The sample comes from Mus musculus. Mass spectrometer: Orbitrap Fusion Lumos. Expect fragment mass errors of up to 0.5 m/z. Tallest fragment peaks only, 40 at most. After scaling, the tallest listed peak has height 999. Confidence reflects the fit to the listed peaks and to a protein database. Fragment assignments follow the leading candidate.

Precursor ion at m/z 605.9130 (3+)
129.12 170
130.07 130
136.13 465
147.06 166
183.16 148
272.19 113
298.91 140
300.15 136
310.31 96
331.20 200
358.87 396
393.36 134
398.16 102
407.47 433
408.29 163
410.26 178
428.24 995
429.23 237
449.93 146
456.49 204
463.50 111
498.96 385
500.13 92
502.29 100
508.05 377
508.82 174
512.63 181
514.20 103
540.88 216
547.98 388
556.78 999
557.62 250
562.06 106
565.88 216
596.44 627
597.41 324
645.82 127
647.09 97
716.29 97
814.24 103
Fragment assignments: y1 147.06; y3 331.20; y4 428.24; y6 596.44; y6²⁺ 298.91; y1-H2O 129.12; y4-H2O 410.26; b11-H3PO4²⁺ 645.82; b9³⁺ or b10-H3PO4³⁺ 407.47; b11³⁺ or b12-H3PO4³⁺ 463.50; y4 isotope 429.23; y6 isotope 597.41
Call: S(+79.97)QSRS(+79.97)HS(+79.97)PLPAPPSK
How sure: 0.40
Runners-up: S(+79.97)QS(+79.97)RSHS(+79.97)PLPAPPSK (confidence 0.35); SQS(+79.97)RS(+79.97)HS(+79.97)PLPAPPSK (confidence 0.10); S(+79.97)QS(+79.97)RS(+79.97)HSPLPAPPSK (confidence 0.05)
Too few site-determining ions to place the modification firmly.
Source protein: Serine/arginine-rich splicing factor 6 (Srsf6, Q3TWW8) | Protein positions: 297-311 | Species: Mus musculus | Neutral mass: 1814.717 Da